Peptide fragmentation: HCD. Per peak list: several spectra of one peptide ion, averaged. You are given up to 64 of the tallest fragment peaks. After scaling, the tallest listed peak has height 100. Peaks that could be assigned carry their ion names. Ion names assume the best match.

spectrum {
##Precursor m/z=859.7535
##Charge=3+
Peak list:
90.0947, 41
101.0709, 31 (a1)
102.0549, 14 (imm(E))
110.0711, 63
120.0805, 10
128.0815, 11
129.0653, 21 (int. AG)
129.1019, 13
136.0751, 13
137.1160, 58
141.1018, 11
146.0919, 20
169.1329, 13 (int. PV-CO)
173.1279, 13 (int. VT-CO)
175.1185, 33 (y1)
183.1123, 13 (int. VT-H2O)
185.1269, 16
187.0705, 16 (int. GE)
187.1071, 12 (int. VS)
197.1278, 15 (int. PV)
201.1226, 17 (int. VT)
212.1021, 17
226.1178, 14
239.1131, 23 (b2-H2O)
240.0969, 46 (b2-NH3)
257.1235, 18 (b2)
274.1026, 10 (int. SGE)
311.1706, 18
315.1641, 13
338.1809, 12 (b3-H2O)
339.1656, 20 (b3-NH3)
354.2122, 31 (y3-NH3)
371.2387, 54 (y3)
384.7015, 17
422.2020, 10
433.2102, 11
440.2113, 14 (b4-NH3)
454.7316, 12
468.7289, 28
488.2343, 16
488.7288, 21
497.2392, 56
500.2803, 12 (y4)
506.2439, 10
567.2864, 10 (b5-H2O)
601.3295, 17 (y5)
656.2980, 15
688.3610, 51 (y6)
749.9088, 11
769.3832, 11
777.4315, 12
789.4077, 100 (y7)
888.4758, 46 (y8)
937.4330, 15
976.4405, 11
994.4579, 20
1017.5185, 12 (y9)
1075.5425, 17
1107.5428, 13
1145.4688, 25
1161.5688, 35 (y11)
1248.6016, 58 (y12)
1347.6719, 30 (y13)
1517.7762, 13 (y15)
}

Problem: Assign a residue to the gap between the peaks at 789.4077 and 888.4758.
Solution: The difference is 99.0681, which corresponds to valine (V), residue mass 99.0684.

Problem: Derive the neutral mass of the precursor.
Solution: The value is 2576.239 Da, the product of (m/z − 1.00728) and 3.

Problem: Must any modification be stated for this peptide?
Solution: Yes, list acetylation on T6 and oxidation on M7.

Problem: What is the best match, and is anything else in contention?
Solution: QQVTQT(+42.01)M(+15.99)NAGIVSSGEVTSTEPVR - near certain, 99%

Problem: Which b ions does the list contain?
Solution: b2.

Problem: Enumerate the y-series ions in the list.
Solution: y1, y3, y4, y5, y6, y7, y8, y9, y11, y12, y13 and y15.